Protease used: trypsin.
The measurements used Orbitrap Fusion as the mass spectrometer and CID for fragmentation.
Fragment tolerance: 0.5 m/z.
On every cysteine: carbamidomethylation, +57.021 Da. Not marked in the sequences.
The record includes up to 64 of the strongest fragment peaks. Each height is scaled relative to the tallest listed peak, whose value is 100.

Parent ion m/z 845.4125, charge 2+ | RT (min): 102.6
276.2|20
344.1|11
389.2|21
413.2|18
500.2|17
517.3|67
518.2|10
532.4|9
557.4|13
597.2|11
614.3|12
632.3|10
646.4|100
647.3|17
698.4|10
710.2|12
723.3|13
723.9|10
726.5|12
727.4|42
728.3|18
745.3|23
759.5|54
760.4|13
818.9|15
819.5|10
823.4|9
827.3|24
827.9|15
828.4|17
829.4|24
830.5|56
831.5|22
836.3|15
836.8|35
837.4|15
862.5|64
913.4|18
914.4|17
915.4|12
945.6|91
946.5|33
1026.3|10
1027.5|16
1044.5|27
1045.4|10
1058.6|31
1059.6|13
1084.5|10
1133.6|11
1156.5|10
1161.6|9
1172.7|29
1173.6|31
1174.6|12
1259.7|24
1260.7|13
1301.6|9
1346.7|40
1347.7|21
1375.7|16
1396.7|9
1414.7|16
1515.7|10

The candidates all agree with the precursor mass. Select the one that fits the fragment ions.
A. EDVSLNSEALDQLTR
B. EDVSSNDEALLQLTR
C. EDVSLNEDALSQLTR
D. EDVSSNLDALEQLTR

D, which is EDVSSNLDALEQLTR. Compare the matched b and y ions: 15 for A, 15 for B, 11 for C and 20 for D.

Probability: 99%
Peaks accounted for:
| m/z | ion |
|---|---|
| 276.2 | y2 |
| 344.1 | b3 |
| 389.2 | y3 |
| 413.2 | b4-H2O |
| 500.2 | b5-H2O |
| 517.3 | y4 |
| 614.3 | b6-H2O |
| 632.3 | b6 |
| 646.4 | y5 |
| 647.3 | y5 13C |
| 727.4 | b7-H2O |
| 745.3 | b7 |
| 759.5 | y6 |
| 760.4 | y6 13C |
| 830.5 | y7 |
| 831.5 | y7 13C |
| 836.8 | precursor-H2O^2+ |
| 913.4 | b9-H2O |
| 945.6 | y8 |
| 946.5 | y8 13C |
| 1027.5 | b10-NH3 |
| 1044.5 | b10 |
| 1045.4 | b10 13C |
| 1058.6 | y9 |
| 1059.6 | y9 13C |
| 1156.5 | b11-NH3 |
| 1172.7 | y10 |
| 1173.6 | b11 |
| 1174.6 | b11 13C |
| 1259.7 | y11 |
| 1260.7 | y11 13C |
| 1301.6 | b12 |
| 1346.7 | y12 |
| 1347.7 | y12 13C |
| 1396.7 | b13-H2O |
| 1414.7 | b13 |
| 1515.7 | b14 |